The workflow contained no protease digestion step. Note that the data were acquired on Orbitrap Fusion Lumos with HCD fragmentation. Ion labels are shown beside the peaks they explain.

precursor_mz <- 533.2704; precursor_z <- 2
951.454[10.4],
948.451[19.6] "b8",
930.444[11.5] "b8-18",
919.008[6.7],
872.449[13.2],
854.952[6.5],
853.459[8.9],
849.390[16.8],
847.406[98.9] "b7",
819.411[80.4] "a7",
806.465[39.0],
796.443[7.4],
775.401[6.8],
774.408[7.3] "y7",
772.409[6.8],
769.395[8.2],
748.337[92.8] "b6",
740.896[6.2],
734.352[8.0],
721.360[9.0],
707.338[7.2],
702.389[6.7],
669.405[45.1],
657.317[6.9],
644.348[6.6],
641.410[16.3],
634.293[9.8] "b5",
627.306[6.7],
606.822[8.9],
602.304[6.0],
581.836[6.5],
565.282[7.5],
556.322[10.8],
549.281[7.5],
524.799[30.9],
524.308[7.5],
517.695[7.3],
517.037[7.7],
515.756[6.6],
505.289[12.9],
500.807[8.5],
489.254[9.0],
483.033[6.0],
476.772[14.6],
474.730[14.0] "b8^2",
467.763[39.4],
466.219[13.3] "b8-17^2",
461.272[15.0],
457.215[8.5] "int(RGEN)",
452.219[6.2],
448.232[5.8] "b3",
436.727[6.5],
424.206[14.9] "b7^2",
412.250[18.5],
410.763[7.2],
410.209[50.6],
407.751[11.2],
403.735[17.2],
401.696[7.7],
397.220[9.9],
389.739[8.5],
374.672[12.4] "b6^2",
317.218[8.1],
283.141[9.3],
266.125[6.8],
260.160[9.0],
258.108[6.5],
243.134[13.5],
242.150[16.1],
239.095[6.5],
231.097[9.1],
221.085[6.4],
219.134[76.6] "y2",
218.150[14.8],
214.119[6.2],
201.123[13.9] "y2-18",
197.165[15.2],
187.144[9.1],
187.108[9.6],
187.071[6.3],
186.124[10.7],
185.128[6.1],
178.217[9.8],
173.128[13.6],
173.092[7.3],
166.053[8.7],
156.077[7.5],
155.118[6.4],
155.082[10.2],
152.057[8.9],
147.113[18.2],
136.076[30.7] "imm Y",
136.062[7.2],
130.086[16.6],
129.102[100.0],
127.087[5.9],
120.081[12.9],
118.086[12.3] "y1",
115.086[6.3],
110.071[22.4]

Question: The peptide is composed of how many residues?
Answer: 9 amino acid residues.

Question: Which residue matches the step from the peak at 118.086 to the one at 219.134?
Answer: The difference is 101.048, which corresponds to threonine (T), residue mass 101.048.

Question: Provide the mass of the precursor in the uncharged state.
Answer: Take the m/z, subtract 1.00728, multiply what remains by 2, and you get 1064.526 Da.

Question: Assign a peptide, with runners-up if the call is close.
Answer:
  YQRGENVTV (prob. 99%)
Likely also present: IRSQAIHQL/2 at m/z 533.31, with y2 260.160, y3 397.220, b5 556.322, b6 669.405, b7 806.465